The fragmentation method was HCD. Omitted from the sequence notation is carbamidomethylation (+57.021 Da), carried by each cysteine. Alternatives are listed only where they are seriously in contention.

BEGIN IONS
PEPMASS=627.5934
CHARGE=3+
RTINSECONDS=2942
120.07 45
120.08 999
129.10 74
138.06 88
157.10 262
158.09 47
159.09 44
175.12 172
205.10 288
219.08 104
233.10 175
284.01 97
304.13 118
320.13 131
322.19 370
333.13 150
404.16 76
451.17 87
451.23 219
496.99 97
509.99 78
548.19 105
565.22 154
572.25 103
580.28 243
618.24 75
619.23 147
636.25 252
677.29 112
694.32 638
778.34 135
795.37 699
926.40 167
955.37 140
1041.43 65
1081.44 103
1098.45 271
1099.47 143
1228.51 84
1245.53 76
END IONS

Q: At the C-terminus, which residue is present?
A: Arginine, i.e. R.

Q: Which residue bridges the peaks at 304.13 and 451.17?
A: The residue mass of methionine (M) with oxidation is 147.04, which matches the gap of 147.04.

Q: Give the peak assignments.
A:
y1 175.12
y2 322.19
y3 451.23
y4 580.28
y5 694.32
y6 795.37
y7 926.40
y8 1041.43
y9 1098.45
y10 1245.53
b2 233.10
b3 304.13
b4 451.17
b5 565.22
b6 636.25
b9 955.37
y1-NH3 158.09
y5-NH3 677.29
y6-NH3 778.34
y9-NH3 1081.44
y10-NH3 1228.51
b5-NH3 548.19
b6-CH4SO 572.25
b6-H2O 618.24
b6-NH3 619.23
a2 205.10
int. AM[+15.9949] 219.08
int. FGD 320.13
int. AM[+15.9949]N 333.13
int. AM[+15.9949]NA 404.16
imm F 120.08

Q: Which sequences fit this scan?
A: TMAM[+15.9949]NAFGDMTNEEFR (98%)